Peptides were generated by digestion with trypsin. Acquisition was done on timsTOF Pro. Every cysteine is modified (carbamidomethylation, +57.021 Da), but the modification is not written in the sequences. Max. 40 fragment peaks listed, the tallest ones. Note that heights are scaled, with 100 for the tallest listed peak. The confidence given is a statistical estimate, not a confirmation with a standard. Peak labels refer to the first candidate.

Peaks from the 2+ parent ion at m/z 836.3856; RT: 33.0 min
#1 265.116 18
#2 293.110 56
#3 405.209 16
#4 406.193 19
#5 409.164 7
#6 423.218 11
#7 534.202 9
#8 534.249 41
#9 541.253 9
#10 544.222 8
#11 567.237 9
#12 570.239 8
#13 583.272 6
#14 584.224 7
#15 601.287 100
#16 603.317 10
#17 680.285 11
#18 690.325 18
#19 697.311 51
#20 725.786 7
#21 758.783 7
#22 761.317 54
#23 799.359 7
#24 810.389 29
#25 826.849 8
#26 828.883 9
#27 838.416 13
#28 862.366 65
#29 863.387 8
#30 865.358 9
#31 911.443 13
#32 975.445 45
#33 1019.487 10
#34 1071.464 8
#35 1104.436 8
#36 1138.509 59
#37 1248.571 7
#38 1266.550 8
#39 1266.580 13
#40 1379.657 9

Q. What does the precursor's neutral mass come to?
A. 1670.757 Da = 2 × (m/z − 1.00728).

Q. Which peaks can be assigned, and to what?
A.
y5+	601.287
y6+ +C	761.317
y7+ +T	862.366
y8+ +L	975.445
y9+ +Y	1138.509
y10+ +Q	1266.580
y11+ +I	1379.657
y11++	690.325
b2+ +YE	293.110
b3+ +I	406.193
b4+ +Q	534.249
b5+ +Y	697.311
b6+ +L	810.389
b7+ +T	911.443
b8+ +C	1071.464
y5-H2O+	583.272
y10-H2O+	1248.571
b5-NH3+	680.285
a2+	265.116
internal-IQY	405.209

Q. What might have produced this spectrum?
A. YEIQYLTCPNDQK
Confidence: firm

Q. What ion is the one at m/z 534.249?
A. Peak at m/z 534.249, assigned b4+: the first 4 residues (YEIQ), charge 1+.

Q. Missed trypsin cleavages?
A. None were missed.

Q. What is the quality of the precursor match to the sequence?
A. Theoretical m/z = 836.3878, thus error = -2.6 ppm.